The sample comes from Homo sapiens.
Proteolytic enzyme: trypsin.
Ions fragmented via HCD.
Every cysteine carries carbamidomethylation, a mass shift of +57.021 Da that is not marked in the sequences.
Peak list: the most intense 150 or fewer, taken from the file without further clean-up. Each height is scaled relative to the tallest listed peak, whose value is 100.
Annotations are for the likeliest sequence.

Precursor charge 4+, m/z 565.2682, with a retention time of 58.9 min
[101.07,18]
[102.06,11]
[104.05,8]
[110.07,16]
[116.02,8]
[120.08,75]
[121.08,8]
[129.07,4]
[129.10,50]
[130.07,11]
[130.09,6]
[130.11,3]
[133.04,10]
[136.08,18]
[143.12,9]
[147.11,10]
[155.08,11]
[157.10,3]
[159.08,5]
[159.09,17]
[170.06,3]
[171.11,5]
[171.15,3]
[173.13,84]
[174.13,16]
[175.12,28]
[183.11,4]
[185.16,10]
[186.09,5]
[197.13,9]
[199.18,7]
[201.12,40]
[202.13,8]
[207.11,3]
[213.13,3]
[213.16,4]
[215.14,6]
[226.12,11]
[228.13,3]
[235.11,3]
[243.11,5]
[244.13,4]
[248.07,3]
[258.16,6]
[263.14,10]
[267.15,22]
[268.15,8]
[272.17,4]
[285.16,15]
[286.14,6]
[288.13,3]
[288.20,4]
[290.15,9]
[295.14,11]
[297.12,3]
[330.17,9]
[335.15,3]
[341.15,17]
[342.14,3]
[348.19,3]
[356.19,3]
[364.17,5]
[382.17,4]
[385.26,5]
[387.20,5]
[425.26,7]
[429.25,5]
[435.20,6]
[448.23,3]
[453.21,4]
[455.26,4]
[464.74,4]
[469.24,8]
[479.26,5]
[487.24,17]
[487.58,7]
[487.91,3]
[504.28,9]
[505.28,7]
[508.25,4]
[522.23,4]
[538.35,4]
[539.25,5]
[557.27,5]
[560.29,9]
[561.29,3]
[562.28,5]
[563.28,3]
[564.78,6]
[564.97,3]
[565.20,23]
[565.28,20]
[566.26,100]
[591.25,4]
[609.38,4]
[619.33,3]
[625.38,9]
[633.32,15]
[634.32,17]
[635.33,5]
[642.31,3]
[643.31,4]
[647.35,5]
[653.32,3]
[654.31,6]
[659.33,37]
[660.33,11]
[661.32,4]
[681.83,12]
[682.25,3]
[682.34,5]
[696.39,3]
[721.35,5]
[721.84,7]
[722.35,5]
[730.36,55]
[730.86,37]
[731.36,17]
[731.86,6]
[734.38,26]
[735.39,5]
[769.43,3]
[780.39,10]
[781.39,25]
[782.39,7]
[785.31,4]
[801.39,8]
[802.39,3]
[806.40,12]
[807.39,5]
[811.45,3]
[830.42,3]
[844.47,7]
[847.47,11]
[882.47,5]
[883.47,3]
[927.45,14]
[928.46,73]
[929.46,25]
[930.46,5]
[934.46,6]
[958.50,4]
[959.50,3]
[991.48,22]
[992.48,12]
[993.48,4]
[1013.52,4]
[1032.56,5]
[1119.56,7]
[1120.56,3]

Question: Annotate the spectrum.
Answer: 101.07 is immonium Q, 120.08 is immonium F, 121.08 is immonium F M+1, 133.04 is immonium C(cam), 175.12 is y1, 226.12 is int. PGA, 267.15 is a2, 268.15 is a2 M+1, 295.14 is b2, 330.17 is y5++, 335.15 is y2, 341.15 is int. PGAD, 342.14 is int. PGAD M+1, 364.17 is b3-H2O, 382.17 is b3, 435.20 is b4-H2O, 448.23 is y3, 453.21 is b4, 469.24 is int. PGADK, 487.24 is y13+++, 487.58 is y13+++ M+1, 487.91 is y13+++ M+2, 522.23 is b5-H2O, 560.29 is y9++, 562.28 is y4, 563.28 is y4 M+1, 653.32 is y11++, 659.33 is y5, 660.33 is y5 M+1, 681.83 is y12++, 682.34 is y12++ M+1, 721.35 is y13-H2O++, 721.84 is y13-NH3++, 722.35 is y13-NH3++ M+1, 730.36 is y13++, 730.86 is y13++ M+1, 731.36 is y13++ M+2, 731.86 is y13++ M+3, 806.40 is y6, 934.46 is y7, 991.48 is y8, 992.48 is y8 M+1, 993.48 is y8 M+2, 1119.56 is y9, 1120.56 is y9 M+1

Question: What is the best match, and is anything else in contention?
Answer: FFSASCVPGADKGQFPNLCR
Chance of being right: 99%